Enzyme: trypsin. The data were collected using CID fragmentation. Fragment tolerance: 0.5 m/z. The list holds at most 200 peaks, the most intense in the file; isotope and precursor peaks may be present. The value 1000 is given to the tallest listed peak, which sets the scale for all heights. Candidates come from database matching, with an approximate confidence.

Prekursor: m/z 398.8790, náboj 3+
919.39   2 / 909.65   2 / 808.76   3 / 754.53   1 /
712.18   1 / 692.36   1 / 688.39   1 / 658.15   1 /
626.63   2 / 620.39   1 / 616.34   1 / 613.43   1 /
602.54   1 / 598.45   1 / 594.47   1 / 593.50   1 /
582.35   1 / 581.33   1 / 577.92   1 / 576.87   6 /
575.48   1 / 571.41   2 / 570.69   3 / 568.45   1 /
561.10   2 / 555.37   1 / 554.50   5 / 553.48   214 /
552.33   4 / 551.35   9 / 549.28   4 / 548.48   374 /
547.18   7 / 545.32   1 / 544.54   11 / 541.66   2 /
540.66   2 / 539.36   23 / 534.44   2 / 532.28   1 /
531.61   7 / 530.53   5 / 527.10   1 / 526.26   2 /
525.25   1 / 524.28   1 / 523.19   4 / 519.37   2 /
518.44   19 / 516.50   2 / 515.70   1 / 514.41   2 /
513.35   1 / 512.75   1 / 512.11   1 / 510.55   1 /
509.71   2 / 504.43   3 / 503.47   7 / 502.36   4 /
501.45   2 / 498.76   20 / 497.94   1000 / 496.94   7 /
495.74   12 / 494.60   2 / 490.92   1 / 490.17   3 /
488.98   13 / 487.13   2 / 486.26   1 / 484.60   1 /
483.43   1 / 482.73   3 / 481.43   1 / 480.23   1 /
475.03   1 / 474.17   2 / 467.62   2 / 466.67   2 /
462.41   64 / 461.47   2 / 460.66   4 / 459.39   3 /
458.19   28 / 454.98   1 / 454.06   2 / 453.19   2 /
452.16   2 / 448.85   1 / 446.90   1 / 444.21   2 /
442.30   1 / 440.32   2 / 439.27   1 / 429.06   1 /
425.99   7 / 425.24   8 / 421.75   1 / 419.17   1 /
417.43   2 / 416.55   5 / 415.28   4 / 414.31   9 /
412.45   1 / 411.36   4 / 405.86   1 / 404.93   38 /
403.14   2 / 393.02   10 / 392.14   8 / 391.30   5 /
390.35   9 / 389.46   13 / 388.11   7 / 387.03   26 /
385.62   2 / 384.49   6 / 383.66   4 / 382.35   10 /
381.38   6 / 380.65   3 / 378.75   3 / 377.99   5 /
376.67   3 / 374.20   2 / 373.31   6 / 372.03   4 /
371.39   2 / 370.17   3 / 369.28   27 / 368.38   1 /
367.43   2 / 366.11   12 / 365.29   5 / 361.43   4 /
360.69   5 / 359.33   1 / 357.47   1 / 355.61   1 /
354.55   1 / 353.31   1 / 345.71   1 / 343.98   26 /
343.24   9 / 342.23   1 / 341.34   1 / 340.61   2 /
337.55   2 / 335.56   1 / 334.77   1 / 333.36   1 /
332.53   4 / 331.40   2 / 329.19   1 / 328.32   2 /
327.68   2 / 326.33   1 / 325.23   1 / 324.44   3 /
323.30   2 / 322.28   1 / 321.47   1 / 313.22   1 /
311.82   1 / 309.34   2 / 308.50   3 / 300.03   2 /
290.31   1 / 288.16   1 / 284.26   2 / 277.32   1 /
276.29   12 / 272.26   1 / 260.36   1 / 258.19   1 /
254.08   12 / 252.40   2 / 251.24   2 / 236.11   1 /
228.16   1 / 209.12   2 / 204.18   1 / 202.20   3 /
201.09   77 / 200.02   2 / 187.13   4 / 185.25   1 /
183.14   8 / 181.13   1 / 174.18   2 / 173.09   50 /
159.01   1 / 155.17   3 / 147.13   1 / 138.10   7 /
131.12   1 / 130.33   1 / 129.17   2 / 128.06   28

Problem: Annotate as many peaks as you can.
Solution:
m/z 404.93: y8++
m/z 462.41: y9++ +D
m/z 497.94: y10++ +A
m/z 548.48: y11++ +T
m/z 201.09: b2 +VT
m/z 387.03: b4 +AD
m/z 553.48: b11++
m/z 539.36: y11-H2O++
m/z 173.09: a2
m/z 388.11: b4 M+1

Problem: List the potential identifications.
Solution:
1. VTADSGIHARPA	0.99